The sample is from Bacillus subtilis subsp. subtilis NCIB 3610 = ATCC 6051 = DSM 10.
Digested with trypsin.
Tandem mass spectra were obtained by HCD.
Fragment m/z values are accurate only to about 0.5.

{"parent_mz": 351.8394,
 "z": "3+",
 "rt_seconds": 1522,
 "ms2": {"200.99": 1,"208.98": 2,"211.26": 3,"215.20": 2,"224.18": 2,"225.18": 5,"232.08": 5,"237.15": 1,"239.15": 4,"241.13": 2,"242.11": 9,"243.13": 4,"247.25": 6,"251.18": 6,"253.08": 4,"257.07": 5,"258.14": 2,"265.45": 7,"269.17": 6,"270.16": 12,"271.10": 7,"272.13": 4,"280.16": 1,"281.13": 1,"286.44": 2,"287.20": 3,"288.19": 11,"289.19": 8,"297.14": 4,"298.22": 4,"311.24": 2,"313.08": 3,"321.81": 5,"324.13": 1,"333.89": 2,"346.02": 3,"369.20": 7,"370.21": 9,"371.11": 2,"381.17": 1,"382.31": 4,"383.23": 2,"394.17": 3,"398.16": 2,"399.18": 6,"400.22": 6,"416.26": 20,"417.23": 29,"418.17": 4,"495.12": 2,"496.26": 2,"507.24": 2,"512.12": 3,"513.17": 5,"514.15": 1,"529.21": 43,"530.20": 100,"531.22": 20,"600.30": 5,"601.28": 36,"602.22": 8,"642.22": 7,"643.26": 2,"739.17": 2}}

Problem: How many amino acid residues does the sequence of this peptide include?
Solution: 8 residues.

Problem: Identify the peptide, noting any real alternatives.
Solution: QWPLC[Carbamidomethyl]HGR
Assignment confidence: 0.98

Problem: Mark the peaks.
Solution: 232.08 y2 | 287.20 a2 | 297.14 b2-H2O | 321.81 y5²⁺ | 369.20 y3 | 370.21 y6²⁺ | 394.17 b3-H2O | 529.21 y4 | 642.22 y5 | 643.26 y5 M+1

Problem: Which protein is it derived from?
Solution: Heme A synthase (ctaA, P12946), residues 38 to 45.

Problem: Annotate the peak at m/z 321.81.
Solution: The ion observed at m/z 321.81 is y5²⁺. It represents the last 5 residues (LCHGR), charge 2+.

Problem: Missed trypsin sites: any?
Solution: None were missed.

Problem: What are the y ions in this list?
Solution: y2, y3, y4, y5 and y6.